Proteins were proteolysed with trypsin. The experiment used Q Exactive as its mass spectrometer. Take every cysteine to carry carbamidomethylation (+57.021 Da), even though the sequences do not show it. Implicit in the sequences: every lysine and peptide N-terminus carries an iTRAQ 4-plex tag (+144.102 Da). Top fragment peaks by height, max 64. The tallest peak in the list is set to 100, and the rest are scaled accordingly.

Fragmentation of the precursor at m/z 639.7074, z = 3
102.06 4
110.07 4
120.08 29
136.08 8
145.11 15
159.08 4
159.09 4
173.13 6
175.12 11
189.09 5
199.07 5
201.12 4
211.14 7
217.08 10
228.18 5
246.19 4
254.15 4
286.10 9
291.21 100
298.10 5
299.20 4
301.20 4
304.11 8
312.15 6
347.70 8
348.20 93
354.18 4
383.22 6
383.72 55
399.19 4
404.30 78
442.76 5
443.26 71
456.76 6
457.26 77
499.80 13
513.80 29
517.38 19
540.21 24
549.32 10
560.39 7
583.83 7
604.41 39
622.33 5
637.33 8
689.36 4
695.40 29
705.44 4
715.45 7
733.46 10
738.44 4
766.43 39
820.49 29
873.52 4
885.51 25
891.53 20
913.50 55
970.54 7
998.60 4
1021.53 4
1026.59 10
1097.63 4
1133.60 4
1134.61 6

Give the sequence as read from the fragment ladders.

The precursor ion (m/z 639.7074, charge 3+) has a neutral mass of 1916.100 Da.

Reading the y ions from the C-terminus, with water plus a proton (19.018) as the start:
y1 291.21: +272.19 = K(+144.10)
y2 404.30: +113.09 = L/I
y3 517.38: +113.08 = L/I
y4 604.41: +87.03 = S
y5 733.46: +129.05 = E
y6 820.49: +87.03 = S
y7 891.53: +71.04 = A
What remains between the final y ion and the whole peptide (MH+)? 1025.58 = an open gap

b ladder (N-terminus first), start = proton (1.007):
b 695.40: +694.39 = an open gap
b 766.43: +71.03 = A
b 913.50: +147.07 = F
b 1026.59: +113.09 = L/I
b 1097.63: +71.04 = A

Sequence with mass gaps: <694.39>AFLASESLLK. Each L may be isoleucine.

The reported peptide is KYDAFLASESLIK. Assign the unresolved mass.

- (+144.10)-K(+144.10)YD: calculated 694.389, observed 694.39
Total: 1916.098 Da calculated, 1916.100 Da from the precursor.

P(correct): 99%
Matched peaks:
- imm E, 102.06
- imm F, 120.08
- imm Y, 136.08
- tag ion, 145.11
- int(AS), 159.08
- int(SL-28), 173.13
- int(SE-28), 189.09
- int(SE-18), 199.07
- int(SL), 201.12
- int(SE), 217.08
- int(SES-18), 286.10
- y(1), 291.21
- int(SES), 304.11
- b(3)^2, 348.20
- b(4)^2, 383.72
- y(2), 404.30
- b(5)^2, 457.26
- b(6)^2, 513.80
- y(3), 517.38
- b(7)^2, 549.32
- b(8)-18^2, 583.83
- y(4), 604.41
- b(3), 695.40
- y(5)-18, 715.45
- y(5), 733.46
- a(4), 738.44
- b(4), 766.43
- y(6), 820.49
- y(7)-18, 873.52
- a(5), 885.51
- y(7), 891.53
- b(5), 913.50
- a(6), 998.60
- b(6), 1026.59
- b(7), 1097.63